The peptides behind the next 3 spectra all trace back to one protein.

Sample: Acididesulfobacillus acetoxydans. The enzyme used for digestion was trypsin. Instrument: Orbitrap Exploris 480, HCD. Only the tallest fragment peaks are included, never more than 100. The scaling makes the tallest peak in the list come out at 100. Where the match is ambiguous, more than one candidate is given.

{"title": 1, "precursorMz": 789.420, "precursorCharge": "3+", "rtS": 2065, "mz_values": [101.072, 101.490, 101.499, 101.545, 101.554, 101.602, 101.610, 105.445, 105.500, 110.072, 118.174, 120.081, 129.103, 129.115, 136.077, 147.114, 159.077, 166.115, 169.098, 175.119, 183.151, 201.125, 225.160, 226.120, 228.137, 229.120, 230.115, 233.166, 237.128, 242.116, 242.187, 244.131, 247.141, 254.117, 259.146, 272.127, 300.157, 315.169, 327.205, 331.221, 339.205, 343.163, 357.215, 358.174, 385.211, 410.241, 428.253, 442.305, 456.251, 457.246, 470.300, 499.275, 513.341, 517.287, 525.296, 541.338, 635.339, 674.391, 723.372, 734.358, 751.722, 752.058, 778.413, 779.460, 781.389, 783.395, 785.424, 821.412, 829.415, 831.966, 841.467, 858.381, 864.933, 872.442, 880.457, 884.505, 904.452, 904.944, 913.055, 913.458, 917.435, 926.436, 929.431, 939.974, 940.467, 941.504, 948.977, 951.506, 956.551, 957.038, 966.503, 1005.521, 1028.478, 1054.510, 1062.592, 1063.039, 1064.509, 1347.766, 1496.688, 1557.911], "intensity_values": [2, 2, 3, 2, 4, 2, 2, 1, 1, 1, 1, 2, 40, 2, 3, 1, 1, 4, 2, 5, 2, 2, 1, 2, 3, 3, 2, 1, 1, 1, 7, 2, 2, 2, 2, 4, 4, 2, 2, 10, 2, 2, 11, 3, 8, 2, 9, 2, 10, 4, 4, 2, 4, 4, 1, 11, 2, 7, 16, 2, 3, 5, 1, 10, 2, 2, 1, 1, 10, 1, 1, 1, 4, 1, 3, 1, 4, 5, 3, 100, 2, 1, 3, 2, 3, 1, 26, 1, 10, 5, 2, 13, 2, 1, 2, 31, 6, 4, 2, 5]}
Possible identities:
#1 LKDLAPAPDTWLVAWGDADRR (confidence 99%)
Interpreted peaks: 175.119 (y1), 331.221 (y2), 166.115 (y2 2+), 517.287 (y4), 259.146 (y4 2+), 723.372 (y12 2+), 829.415 (y14 2+), 864.933 (y15 2+), 913.458 (y16 2+), 948.977 (y17 2+), 1005.521 (y18 2+), 1063.039 (y19 2+), 751.722 (y20 3+), 242.187 (b2), 357.215 (b3), 470.300 (b4), 541.338 (b5), 499.275 (y4-H2O), 929.431 (y8-NH3), 904.452 (y16-H2O 2+), 904.944 (y16-NH3 2+), 939.974 (y17-H2O 2+), 940.467 (y17-NH3 2+), 1054.510 (y19-NH3 2+), 225.160 (b2-NH3), 339.205 (b3-H2O), 442.305 (a4), 513.341 (a5), 169.098 (int. AP), 201.125 (int. DL-CO), 229.120 (int. DL), 244.131 (int. KD), 300.157 (int. DLA), 428.253 (int. KDLA), 129.115 (R immonium), 752.058 (y20 3+ isotope)

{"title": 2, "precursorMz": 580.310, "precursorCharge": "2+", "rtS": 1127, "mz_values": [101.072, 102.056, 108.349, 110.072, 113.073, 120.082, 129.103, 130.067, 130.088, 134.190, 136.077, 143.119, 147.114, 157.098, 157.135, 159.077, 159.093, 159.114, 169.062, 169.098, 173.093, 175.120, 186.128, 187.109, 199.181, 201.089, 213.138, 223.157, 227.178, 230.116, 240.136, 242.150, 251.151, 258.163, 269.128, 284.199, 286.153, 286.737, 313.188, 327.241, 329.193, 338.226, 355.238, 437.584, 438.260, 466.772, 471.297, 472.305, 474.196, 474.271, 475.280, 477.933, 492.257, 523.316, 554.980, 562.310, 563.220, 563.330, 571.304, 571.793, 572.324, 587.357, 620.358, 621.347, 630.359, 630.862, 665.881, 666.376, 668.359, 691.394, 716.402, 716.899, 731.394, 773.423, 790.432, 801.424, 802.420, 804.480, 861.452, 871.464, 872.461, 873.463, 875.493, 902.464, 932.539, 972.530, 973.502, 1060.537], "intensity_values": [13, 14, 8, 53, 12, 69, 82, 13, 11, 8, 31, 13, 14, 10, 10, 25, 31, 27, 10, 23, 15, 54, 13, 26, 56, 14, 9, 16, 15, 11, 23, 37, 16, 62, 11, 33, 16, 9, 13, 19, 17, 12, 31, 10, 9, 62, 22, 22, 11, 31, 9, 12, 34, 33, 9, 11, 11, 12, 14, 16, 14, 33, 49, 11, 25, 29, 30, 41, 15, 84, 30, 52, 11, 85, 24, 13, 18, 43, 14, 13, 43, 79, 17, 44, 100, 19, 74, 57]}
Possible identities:
#1 VSAEGELGLER (confidence 90%)
Interpreted peaks: 175.120 (y1), 474.271 (y4), 587.357 (y5), 716.402 (y6), 773.423 (y7), 902.464 (y8), 973.502 (y9), 1060.537 (y10), 187.109 (b2), 286.153 (y2-H2O), 169.098 (b2-H2O), 240.136 (b3-H2O), 159.114 (a2), 571.304 (p-H2O 2+), 571.793 (p-NH3 2+), 102.056 (E immonium)
Likely co-fragmented peptide: LLGALAKYPGR, charge 2, m/z 579.86; its peaks: 227.178 (b2), 284.199 (b3), 329.193 (y3), 355.238 (b4), 492.257 (y4), 620.358 (y5), 691.394 (y6), 804.480 (y7), 932.539 (y9)

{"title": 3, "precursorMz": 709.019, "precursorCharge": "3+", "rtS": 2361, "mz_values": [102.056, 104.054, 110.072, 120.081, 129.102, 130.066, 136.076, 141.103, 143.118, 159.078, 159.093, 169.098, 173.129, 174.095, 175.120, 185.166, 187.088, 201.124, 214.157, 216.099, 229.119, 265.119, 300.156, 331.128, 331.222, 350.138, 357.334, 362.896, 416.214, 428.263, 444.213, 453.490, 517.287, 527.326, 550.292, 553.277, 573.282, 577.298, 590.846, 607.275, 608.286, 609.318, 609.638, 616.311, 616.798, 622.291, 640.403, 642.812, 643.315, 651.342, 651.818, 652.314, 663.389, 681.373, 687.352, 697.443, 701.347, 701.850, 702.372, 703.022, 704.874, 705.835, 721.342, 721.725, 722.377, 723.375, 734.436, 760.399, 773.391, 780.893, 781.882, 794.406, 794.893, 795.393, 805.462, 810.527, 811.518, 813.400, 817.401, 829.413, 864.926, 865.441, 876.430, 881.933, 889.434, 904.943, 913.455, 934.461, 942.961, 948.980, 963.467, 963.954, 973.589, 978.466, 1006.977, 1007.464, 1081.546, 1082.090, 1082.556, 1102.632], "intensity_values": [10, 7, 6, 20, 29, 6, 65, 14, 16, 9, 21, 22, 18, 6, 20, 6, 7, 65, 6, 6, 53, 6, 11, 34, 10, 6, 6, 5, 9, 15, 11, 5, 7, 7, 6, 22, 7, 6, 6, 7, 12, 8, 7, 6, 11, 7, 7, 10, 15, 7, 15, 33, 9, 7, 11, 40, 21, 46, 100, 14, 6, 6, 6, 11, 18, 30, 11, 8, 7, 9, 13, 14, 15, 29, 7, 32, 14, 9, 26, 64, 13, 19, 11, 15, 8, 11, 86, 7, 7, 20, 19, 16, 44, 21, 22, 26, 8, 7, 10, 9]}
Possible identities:
#1 DLAPAPDTWLVAWGDADRR (confidence 90%)
Interpreted peaks: 175.120 (y1), 331.222 (y2), 517.287 (y4), 723.375 (y12 2+), 780.893 (y13 2+), 829.413 (y14 2+), 864.926 (y15 2+), 913.455 (y16 2+), 948.980 (y17 2+), 229.119 (b2), 300.156 (b3), 904.943 (y16-NH3 2+), 201.124 (a2), 703.022 (p-H2O 3+), 159.093 (W immonium)

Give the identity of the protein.
Exonuclease (DEACI_1594, A0A8S0W895).

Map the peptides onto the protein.
VSAEGELGLER (29-39), LKDLAPAPDTWLVAWGDADRR (80-100), DLAPAPDTWLVAWGDADRR (82-100).

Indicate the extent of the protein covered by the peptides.
The peptides include 32 of the 198 residues of the protein (16%).